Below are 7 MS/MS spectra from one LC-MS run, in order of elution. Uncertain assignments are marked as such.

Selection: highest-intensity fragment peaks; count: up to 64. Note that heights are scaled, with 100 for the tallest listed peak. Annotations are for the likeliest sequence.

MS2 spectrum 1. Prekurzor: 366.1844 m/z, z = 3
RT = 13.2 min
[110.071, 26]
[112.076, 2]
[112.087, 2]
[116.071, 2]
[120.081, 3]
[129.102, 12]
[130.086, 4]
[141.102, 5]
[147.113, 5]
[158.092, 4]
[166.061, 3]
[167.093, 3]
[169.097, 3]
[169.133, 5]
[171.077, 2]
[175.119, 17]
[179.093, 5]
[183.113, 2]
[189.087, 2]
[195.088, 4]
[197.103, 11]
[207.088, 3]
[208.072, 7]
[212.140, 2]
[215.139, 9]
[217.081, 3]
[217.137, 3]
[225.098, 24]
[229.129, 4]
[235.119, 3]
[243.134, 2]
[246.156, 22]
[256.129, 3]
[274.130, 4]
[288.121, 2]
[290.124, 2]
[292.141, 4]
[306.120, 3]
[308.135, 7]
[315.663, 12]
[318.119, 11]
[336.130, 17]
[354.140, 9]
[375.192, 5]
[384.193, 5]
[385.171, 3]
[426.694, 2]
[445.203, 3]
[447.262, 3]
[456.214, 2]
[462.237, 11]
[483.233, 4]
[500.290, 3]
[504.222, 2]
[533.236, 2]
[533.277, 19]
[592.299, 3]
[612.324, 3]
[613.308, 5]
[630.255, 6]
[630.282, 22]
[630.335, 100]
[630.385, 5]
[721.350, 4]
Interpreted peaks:
  175.119 y1
  246.156 y2
  462.237 y4
  315.663 y6^2
  384.193 y7^2
  243.134 b2
  158.092 y1-NH3
  229.129 y2-NH3
  445.203 y4-NH3
  215.139 a2
  256.129 PAS internal
  288.121 ASE internal
  336.130 ESH-H2O internal
  354.140 ESH internal
  385.171 PASE internal
  110.071 imm. H
  112.087 imm. R-NH3
ID: LESHPASEAR
Certainty: secure, 99%
Modified residues: none
Theoretical neutral mass: 1095.5309 Da
Organism: Homo sapiens

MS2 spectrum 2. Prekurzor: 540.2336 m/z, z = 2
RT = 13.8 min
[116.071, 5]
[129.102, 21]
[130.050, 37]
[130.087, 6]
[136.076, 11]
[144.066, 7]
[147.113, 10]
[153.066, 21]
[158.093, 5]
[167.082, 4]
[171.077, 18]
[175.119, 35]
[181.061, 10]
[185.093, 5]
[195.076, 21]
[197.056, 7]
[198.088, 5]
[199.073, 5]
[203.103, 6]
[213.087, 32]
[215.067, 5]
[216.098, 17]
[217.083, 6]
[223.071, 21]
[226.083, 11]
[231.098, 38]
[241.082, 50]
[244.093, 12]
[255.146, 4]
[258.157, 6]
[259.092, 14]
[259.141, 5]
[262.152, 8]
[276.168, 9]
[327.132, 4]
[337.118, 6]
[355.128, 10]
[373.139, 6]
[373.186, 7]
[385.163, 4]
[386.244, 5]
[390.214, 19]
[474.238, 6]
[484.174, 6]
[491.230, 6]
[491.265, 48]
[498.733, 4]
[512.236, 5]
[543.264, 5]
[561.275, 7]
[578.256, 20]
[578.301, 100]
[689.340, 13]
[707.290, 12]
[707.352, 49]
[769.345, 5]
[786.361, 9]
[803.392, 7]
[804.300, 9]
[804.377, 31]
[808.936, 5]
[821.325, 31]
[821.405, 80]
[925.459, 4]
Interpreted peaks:
  175.119 y1
  276.168 y2
  390.214 y3
  491.265 y4
  259.092 b2
  373.139 b3
  804.300 b7
  158.093 y1-NH3
  258.157 y2-H2O
  259.141 y2-NH3
  373.186 y3-NH3
  474.238 y4-NH3
  241.082 b2-H2O
  355.128 b3-H2O
  484.174 b4-H2O
  130.050 a1
  231.098 a2
ID: (+42.01)-DTNESTNTR
Certainty: secure, 99%
Modified residues: acetylation on the N-terminus
Theoretical neutral mass: 1078.4527 Da
Organism: Homo sapiens

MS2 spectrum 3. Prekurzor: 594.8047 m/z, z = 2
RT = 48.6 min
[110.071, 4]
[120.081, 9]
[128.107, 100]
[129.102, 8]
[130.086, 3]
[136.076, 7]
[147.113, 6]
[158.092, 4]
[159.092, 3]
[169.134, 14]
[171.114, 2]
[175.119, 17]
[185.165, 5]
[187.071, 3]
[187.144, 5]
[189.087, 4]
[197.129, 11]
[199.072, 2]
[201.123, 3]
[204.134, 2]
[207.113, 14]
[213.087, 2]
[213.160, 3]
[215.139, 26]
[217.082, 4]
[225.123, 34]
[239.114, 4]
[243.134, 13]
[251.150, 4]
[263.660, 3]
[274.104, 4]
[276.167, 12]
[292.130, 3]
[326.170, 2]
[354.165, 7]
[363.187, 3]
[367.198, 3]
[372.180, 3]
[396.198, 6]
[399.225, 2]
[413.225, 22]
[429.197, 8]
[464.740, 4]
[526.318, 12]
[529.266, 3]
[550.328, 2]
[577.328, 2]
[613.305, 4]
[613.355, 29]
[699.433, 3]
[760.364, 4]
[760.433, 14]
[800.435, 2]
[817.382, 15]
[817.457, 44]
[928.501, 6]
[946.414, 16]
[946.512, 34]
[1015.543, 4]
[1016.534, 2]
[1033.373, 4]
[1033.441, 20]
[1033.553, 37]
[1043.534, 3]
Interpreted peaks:
  175.119 y1
  276.167 y2
  413.225 y3
  526.318 y4
  243.134 b2
  372.180 b3
  429.197 b4
  158.092 y1-NH3
  396.198 y3-NH3
  464.740 y8-H2O^2
  225.123 b2-H2O
  354.165 b3-H2O
  128.107 a1
  215.139 a2
  187.071 EG internal
  189.087 SE-CO internal
  199.072 SE-H2O internal
  201.123 SI internal
  217.082 SE internal
  239.114 HT internal
  251.150 IH internal
  274.104 SEG internal
  292.130 GFS internal
  110.071 imm. H
  120.081 imm. F
ID: (+42.01)-LSEGFSIHTR
Certainty: secure, 99%
Modified residues: acetylation on the N-terminus
Theoretical neutral mass: 1187.5935 Da
Organism: Homo sapiens

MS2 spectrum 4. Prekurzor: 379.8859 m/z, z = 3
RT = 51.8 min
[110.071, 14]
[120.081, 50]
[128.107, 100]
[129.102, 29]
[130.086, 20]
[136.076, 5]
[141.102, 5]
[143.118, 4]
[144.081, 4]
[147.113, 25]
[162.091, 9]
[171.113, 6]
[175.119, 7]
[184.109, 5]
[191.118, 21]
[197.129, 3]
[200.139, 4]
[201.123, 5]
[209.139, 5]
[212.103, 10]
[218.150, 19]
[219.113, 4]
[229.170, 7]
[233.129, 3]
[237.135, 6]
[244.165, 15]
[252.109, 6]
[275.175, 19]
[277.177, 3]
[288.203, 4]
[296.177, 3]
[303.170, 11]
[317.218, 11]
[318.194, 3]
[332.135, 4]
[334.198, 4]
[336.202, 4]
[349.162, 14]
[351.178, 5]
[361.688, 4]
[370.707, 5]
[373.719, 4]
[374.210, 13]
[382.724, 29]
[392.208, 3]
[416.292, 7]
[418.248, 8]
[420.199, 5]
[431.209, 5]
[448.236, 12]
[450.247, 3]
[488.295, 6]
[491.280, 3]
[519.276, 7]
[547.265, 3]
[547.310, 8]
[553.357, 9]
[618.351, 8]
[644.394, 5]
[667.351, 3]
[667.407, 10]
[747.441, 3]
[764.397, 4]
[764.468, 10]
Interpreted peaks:
  147.113 y1
  218.150 y2
  317.218 y3
  416.292 y4
  277.177 y5^2
  334.198 y6^2
  382.724 y7^2
  418.248 y8^2
  303.170 b2
  374.210 b3
  361.688 b6^2
  129.102 y1-H2O
  130.086 y1-NH3
  200.139 y2-H2O
  201.123 y2-NH3
  128.107 a1
  275.175 a2
  143.118 VA-CO internal
  171.113 VA internal
  184.109 PN-CO internal
  191.118 FA-CO internal
  209.139 HV-CO internal
  212.103 PN internal
  219.113 FA internal
  237.135 HV internal
  252.109 NH internal
  336.202 HVV internal
  349.162 PNH internal
  351.178 NHV internal
  420.199 APNH internal
  450.247 NHVV internal
  110.071 imm. H
  120.081 imm. F
ID: (+42.01)-IFAPNHVVAK
Certainty: secure, 99%
Modified residues: acetylation on the N-terminus
Theoretical neutral mass: 1136.6342 Da
Organism: Homo sapiens

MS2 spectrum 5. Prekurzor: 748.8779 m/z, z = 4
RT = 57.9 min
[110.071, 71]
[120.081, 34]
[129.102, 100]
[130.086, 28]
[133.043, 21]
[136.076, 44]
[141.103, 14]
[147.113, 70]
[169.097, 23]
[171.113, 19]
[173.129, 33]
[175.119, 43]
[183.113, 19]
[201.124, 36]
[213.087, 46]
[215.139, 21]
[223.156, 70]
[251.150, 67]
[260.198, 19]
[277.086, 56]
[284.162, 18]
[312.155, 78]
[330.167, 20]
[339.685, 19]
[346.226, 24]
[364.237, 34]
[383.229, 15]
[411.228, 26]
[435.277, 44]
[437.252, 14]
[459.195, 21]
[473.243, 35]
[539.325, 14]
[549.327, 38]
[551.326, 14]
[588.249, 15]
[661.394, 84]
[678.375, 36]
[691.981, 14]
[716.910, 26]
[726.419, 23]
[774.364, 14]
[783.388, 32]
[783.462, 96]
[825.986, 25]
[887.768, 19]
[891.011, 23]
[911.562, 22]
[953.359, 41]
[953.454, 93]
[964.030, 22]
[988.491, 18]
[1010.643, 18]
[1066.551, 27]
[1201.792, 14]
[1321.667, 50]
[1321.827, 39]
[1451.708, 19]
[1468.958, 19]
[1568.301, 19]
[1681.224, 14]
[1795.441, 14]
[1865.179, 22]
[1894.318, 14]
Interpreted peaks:
  147.113 y1
  549.327 y5
  661.394 y12^2
  251.150 b2
  364.237 b3
  435.277 b4
  339.685 b6^2
  129.102 y1-H2O
  130.086 y1-NH3
  716.910 y13-H2O^2
  346.226 b3-H2O
  223.156 a2
  312.155 PDV internal
  330.167 ESI internal
  411.228 PDVV internal
  539.325 PDVVK internal
  110.071 imm. H
  133.043 imm. C(cam)
ID: HILANEC(+57.02)DLM(+15.99)ESIEPDVVKPHLTSTK
Certainty: uncertain, 60%
Competing matches: none of these, uncertain, 40%

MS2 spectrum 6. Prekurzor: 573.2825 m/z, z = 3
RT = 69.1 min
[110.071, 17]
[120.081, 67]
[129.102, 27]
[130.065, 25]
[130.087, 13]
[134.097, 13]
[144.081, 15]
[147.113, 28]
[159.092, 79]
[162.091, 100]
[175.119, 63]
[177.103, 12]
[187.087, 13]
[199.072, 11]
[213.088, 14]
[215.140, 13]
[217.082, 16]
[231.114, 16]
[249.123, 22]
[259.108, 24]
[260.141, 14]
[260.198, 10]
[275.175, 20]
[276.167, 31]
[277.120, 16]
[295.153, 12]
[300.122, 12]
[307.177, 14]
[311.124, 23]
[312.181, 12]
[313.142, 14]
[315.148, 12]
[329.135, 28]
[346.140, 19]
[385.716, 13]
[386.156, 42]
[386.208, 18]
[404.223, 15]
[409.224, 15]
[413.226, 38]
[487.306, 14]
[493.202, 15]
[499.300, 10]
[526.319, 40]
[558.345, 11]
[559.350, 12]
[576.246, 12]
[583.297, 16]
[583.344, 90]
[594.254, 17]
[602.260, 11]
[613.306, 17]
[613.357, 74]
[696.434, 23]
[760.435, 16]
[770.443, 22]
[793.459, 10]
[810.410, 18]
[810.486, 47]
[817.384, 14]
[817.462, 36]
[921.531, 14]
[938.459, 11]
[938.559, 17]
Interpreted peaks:
  175.119 y1
  312.181 y2
  526.319 y4
  583.344 y5
  696.434 y6
  277.120 b2
  493.202 b4
  594.254 b5
  295.153 y2-NH3
  259.108 b2-H2O
  346.140 b3-H2O
  576.246 b5-H2O
  162.091 a1
  249.123 a2
  386.208 NLGT internal
  409.224 GTLH internal
  110.071 imm. H
  120.081 imm. F
  159.092 imm. W
ID: (+42.01)-FSSETWQNLGTLHR
Certainty: probable, 90%
Modified residues: acetylation on the N-terminus
Theoretical neutral mass: 1716.8220 Da
Organism: Homo sapiens

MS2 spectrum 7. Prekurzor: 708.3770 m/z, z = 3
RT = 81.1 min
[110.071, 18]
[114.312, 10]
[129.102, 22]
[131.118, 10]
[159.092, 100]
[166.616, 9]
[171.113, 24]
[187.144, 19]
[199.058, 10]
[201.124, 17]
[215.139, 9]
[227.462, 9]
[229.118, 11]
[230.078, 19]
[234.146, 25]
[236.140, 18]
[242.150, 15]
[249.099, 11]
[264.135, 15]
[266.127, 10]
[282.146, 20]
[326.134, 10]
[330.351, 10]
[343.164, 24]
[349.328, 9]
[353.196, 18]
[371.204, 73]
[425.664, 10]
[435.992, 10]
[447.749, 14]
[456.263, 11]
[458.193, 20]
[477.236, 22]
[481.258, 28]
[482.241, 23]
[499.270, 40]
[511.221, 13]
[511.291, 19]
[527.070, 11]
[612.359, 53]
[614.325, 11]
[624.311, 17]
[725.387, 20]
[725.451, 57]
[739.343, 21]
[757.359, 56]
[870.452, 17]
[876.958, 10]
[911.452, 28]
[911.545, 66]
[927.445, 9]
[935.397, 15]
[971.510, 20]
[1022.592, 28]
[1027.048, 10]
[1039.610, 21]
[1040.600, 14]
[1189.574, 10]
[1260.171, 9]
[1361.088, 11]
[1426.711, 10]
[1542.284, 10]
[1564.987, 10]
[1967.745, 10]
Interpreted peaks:
  234.146 y2
  371.204 y3
  499.270 y4
  456.263 y7^2
  876.958 b14^2
  129.102 y1-H2O
  353.196 y3-H2O
  481.258 y4-H2O
  482.241 y4-NH3
  447.749 y7-NH3^2
  511.291 y8-H2O^2
  282.146 b2-H2O
  511.221 b4-H2O
  624.311 b5-H2O
  477.236 b8-H2O^2
  343.164 DNI internal
  458.193 DNID internal
  110.071 imm. H
  159.092 imm. W
ID: (+42.01)-EKDNIDITLQWLIQHSK
Certainty: probable, 90%
Modified residues: acetylation on the N-terminus
Theoretical neutral mass: 2122.1059 Da

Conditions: The origin of the sample is Homo sapiens. Sample details: clinical group: histologically normal; time: adult; material: adrenal gland; extract: SDS-PAGE gel protein fractionation; method: gel fractionation, LTQ Orbitrap Elite; fraction: 20. Proteins were subjected to digestion with trypsin. Method used for fragmentation: HCD.